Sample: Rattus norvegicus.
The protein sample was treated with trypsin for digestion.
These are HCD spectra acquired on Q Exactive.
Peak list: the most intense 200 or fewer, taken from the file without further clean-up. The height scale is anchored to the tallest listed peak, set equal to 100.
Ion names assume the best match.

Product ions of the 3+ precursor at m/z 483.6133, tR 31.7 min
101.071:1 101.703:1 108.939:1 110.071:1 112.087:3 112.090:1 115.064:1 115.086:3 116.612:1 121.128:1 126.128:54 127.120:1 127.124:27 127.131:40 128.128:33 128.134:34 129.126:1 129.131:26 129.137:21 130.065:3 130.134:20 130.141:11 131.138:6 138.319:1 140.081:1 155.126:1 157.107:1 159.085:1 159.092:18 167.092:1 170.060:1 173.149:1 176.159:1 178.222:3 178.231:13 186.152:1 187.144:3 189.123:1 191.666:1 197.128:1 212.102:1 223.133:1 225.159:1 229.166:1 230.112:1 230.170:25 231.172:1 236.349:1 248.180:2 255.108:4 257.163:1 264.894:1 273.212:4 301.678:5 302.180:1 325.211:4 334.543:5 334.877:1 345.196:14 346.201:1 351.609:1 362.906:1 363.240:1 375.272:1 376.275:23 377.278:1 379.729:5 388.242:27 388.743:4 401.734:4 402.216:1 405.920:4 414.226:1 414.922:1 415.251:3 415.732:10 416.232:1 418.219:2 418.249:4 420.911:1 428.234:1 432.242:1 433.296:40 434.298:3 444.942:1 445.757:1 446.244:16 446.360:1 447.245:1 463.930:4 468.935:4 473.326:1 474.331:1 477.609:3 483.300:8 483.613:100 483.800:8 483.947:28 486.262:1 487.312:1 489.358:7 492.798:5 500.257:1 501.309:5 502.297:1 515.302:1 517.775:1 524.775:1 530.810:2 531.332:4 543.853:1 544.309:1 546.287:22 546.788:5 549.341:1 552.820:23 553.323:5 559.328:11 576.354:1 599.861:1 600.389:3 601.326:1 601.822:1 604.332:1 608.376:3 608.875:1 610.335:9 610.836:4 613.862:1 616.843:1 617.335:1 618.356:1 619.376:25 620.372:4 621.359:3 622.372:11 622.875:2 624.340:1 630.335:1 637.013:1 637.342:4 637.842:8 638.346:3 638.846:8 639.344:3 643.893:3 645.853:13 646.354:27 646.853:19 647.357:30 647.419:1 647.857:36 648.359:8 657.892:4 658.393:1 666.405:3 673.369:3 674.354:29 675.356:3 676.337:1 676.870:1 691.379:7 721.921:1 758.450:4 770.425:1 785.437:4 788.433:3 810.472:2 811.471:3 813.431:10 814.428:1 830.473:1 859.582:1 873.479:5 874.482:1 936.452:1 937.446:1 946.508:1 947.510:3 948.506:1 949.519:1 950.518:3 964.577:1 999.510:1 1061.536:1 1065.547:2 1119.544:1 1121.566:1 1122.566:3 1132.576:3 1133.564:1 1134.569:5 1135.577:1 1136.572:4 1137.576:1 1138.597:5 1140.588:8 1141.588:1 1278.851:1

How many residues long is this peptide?
It contains 8 residues.

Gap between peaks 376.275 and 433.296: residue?
For a gap of 57.021, the match is glycine (G), with residue mass 57.021.

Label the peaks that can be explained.
imm R-17 at 112.087; tag reporter at 126.128; tag reporter at 127.120; tag reporter at 127.124; tag reporter at 127.131; tag reporter at 128.128; tag reporter at 128.134; tag reporter at 129.126; tag reporter at 129.131; tag reporter at 129.137; tag reporter at 130.134; tag reporter at 130.141; tag reporter at 131.138; imm W at 159.092; tag ion at 230.170; tag ion iso1 at 231.172; y3-17^2 at 301.678; y3-17^2 iso1 at 302.180; b1 at 345.196; b1 iso1 at 346.201; y1 at 376.275; y1 iso1 at 377.278; y4-17^2 at 379.729; y4^2 at 388.242; y4^2 iso1 at 388.743; b5^2 at 415.732; b5^2 iso1 at 416.232; a2 at 418.249; b2-18 at 428.234; y2 at 433.296; y2 iso1 at 434.298; y5^2 at 445.757; b2 at 446.244; b2 iso1 at 447.245; p-18^3 at 477.609; p^3 at 483.613; p^3 iso1 at 483.947; int TIDR at 486.262; b6-17^2 at 500.257; y6^2 at 502.297; a3 at 531.332; y7-17^2 at 544.309; y7^2 at 552.820; y7^2 iso1 at 553.323; b3 at 559.328; y3 at 619.376; b4 at 674.354; b4 iso1 at 675.356; y4-17 at 758.450; b5-17 at 813.431; b5-17 iso1 at 814.428; y5-17 at 873.479; y5-17 iso1 at 874.482; b6-17 at 999.510

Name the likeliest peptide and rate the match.
[TMT6plex]-DTIDRWGK[TMT6plex]
Match probability: 99%

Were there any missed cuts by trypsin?
Cleavage was missed after R5, for a total of 1.

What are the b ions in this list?
b1, b2, b3, b4 and b5.